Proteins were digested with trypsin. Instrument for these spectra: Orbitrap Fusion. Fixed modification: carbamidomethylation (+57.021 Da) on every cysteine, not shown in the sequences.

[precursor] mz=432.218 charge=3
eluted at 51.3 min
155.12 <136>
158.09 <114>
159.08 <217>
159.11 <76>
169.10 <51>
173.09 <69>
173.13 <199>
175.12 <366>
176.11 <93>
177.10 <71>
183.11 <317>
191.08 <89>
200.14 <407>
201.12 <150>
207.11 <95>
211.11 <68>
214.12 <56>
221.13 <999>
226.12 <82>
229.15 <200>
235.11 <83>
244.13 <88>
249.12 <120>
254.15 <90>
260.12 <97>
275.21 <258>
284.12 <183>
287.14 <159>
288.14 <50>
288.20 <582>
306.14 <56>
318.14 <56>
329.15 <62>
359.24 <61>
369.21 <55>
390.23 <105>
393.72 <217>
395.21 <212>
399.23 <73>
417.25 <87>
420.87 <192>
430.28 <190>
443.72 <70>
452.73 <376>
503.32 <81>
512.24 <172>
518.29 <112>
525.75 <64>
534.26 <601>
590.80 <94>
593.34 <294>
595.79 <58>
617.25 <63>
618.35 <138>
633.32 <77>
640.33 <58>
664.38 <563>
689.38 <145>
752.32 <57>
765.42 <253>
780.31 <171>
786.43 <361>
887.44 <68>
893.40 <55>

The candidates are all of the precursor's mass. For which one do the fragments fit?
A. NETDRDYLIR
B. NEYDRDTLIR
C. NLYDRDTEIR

Answer: C

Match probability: 0.99
Fragment assignments:
mz,ion
534.26,y8^2
288.20,y2
200.14,a2
452.73,y7^2
175.12,y1
395.21,y6^2
158.09,y1-NH3
518.29,y4
590.80,y9^2
417.25,y3
633.32,y5
399.23,y3-H2O
443.72,y7-H2O^2
211.11,b2-NH3
525.75,y8-NH3^2
Likely co-fragmented peptide: TFSATPADIDKK [z=3] - b2 249.12, y2 275.21, y3 390.23, y4 503.32, y5 618.35, y6 689.38, y7 786.43